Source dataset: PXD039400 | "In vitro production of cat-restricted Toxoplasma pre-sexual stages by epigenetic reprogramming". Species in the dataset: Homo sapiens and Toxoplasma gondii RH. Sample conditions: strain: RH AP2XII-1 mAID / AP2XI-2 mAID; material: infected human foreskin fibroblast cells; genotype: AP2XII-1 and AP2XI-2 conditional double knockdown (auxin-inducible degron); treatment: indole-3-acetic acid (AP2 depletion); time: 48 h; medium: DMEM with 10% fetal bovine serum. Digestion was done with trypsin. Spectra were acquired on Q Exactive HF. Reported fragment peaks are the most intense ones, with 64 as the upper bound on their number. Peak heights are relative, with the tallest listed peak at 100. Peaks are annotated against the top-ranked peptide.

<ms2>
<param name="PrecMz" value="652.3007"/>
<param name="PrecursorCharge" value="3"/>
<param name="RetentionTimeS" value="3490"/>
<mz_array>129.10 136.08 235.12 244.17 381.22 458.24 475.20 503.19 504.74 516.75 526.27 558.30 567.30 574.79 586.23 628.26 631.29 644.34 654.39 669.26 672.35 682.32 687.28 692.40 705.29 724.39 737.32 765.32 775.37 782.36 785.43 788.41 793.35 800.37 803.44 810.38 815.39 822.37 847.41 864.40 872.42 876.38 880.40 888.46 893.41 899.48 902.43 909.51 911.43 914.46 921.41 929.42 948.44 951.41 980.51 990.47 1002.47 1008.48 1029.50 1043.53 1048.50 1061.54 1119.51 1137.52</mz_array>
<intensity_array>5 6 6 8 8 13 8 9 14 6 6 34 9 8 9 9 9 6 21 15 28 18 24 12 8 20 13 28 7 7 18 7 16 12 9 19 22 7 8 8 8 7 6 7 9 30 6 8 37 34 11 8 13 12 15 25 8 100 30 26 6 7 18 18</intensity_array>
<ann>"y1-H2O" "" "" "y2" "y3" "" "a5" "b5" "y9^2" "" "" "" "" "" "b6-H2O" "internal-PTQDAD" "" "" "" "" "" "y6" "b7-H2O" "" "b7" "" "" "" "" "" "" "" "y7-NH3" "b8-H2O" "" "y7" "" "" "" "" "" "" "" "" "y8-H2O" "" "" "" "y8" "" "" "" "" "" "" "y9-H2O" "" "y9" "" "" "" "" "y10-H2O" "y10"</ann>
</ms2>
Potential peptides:
1. C(cam)GDGLTTLEPTQDADHPK (0.99)
Mods: carbamidomethylation on C1
Elemental formula: C80H127N23O32S
Calculated monoisotopic mass: 1953.8738 Da
Precursor error: +3.3 ppm
Intensity explained: 39%
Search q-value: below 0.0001
Neutral mass: 1953.880 Da
Order not fixed by the main ion series: C1-L5, D13-D15, P17-K18